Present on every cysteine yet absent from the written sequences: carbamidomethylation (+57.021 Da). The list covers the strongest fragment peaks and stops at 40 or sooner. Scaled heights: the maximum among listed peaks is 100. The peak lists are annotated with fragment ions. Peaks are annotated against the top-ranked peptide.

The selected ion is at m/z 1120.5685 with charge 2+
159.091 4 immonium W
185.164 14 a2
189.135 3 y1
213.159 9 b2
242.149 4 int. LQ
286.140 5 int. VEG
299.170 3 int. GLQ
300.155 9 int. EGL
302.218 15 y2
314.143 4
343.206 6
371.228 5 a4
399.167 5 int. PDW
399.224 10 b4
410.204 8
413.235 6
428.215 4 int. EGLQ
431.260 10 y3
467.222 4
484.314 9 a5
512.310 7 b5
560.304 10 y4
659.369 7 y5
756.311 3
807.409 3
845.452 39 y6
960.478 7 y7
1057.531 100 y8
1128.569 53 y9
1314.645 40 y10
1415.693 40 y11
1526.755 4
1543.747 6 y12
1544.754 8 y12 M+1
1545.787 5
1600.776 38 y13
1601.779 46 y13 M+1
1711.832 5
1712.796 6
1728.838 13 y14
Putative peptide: LVEGLQGQTWAPDWVEELR(me) (prob. 90%)
Error: -2.2 ppm | Share of listed intensity explained: 91% | Organism: Homo sapiens

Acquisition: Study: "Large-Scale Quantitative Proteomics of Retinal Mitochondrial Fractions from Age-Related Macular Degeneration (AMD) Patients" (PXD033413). The sample comes from Homo sapiens. Sample conditions: material: retinal pigment epithelium, organelle-enriched fraction; clinical group: early AMD (Minnesota Grading System stage 2). Proteins were proteolysed with trypsin. Measurements were performed with Orbitrap Fusion Lumos as the instrument.